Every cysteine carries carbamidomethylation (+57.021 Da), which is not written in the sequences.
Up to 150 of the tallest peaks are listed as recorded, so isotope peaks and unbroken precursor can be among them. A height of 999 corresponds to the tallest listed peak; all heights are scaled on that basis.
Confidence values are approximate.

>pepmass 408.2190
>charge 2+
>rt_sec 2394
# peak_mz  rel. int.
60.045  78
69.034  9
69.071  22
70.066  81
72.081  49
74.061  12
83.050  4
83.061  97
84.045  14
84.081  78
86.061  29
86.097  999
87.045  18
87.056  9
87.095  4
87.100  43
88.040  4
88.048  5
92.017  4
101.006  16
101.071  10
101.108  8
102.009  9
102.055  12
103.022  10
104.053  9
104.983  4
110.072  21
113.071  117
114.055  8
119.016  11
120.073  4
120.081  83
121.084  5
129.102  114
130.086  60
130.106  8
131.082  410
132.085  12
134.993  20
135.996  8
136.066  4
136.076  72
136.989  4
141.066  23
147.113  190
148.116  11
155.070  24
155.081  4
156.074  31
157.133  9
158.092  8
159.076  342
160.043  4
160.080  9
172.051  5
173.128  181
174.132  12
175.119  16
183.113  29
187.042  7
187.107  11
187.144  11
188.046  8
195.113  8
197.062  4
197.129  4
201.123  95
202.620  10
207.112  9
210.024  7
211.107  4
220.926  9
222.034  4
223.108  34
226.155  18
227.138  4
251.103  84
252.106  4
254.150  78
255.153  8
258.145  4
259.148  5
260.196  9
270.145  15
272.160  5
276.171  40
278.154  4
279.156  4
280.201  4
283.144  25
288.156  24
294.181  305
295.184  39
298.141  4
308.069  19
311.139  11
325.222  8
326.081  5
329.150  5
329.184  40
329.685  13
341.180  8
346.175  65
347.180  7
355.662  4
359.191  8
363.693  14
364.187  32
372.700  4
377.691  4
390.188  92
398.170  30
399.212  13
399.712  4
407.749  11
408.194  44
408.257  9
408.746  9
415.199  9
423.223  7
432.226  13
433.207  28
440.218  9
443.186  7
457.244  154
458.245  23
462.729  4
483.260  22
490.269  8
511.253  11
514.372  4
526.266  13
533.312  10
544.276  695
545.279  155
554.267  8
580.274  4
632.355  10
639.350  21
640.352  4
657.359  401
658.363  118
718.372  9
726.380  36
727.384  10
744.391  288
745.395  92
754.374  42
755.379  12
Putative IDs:
1) ASISYFK (99%)
PTMs: none
Molecular formula: C39H58N8O11
Calculated monoisotopic mass: 814.4225 Da
Mass error: +1.2 ppm
Matched intensity: 80%
Bond coverage: 6 of 6
Taxon: Homo sapiens
Annotated peaks:
  86.097 imm(L/I)
  544.276 y4
  131.082 a2
  657.359 y5
  159.076 b2
  294.181 y2
  744.391 y6
  147.113 y1
  173.128 SI-28 internal
  545.279 y4 iso1
  457.244 y3
  658.363 y5 iso1
  129.102 y1-18
  201.123 SI internal
  745.395 y6 iso1
  251.103 SY internal
  120.081 imm(F)
  84.081 imm(K-17)
  254.150 b3-18
  60.045 imm(S)
  136.076 imm(Y)
  130.086 y1-17
  276.171 y2-18
  329.184 y5^2
  295.184 y2 iso1
  726.380 y6-18
  223.108 SY-28 internal
  364.187 y6-17^2
  398.170 SYF internal
  183.113 SI-18 internal
  283.144 YF-28 internal
  288.156 SIS internal
  141.066 b2-18
  458.245 y3 iso1
  639.350 y5-18
  270.145 SIS-18 internal
  363.693 y6-18^2
  329.685 y5^2 iso1
  526.266 y4-18
  399.212 prec-18^2
  174.132 SI-28 internal iso1
  132.085 a2 iso1
  148.116 y1 iso1
  311.139 YF internal
  511.253 ISYF internal
  727.384 y6-18 iso1
  440.218 y3-17
  160.080 b2 iso1
  359.191 b4
  255.153 b3-18 iso1
  101.108 imm(K)
  130.106 y1-18 iso1
  341.180 b4-18
  121.084 imm(F) iso1
  272.160 b3
  372.700 y6^2
  640.352 y5-18 iso1
  252.106 SY internal iso1
  399.712 prec-18^2 iso1

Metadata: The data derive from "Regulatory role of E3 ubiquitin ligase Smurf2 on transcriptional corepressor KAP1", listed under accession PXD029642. The analysed material came from Homo sapiens. The protease here was trypsin. Tandem mass spectra were obtained on Q Exactive by means of HCD fragmentation.